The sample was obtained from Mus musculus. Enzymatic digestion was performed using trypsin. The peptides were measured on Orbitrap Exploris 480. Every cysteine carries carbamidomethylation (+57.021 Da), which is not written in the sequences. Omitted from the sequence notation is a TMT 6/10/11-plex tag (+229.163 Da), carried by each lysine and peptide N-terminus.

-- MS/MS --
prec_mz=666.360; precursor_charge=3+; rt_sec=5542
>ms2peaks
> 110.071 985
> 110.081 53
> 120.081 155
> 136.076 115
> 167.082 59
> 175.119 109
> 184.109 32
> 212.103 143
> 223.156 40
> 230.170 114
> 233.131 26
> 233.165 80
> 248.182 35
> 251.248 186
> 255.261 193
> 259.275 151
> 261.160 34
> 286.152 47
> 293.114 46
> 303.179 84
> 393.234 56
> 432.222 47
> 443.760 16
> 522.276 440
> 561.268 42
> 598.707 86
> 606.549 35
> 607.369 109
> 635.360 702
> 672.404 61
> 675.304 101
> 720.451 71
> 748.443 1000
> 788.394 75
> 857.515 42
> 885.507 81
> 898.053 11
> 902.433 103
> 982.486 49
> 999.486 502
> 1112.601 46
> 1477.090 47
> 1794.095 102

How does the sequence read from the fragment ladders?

With m/z 666.360 and charge 3+, the precursor has a neutral mass of 1996.058 Da.

Beginning at water plus a proton (19.018), read the y ions from the C-terminus:
y1 175.119: +156.101 = R
y2 303.179: +128.060 = Q
y3 432.222: +129.043 = E
y4 561.268: +129.046 = E
y5 675.304: +114.036 = N
y6 788.394: +113.090 = L/I
y7 902.433: +114.039 = N
y8 999.486: +97.053 = P
Last y ion to whole peptide (MH+): 997.58 = a stretch that the mass alone does not identify

b-ion series, N-terminus onward, starting at 1.007 (a proton):
b1 393.234: +392.227 = Y with the terminal +229.16
b2 522.276: +129.042 = E
b3 635.360: +113.084 = L/I
b4 748.443: +113.083 = L/I
b5 885.507: +137.064 = H

b 885.507 plus y 999.486 differs from the neutral mass plus two protons by 113.08 = L/I

The match is the peptide YEILHLPNLNEEQR. Its calculated mass is 1996.058 Da. The steps do not tell L from I, so the letters chosen there are not shown by the ladders.

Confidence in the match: 99%
Peak annotations: imm. H at 110.071, imm. Y at 136.076, y1+ at 175.119, internal PN-CO at 184.109, internal PN at 212.103, intact tag at 230.170, y2-NH3+ at 286.152, y2+ at 303.179, b1+ at 393.234, y3+ at 432.222, b2+ at 522.276, y4+ at 561.268, a3+ at 607.369, b3+ at 635.360, y5+ at 675.304, a4+ at 720.451, b4+ at 748.443, y6+ at 788.394, a5+ at 857.515, b5+ at 885.507, y7+ at 902.433, y8+ at 999.486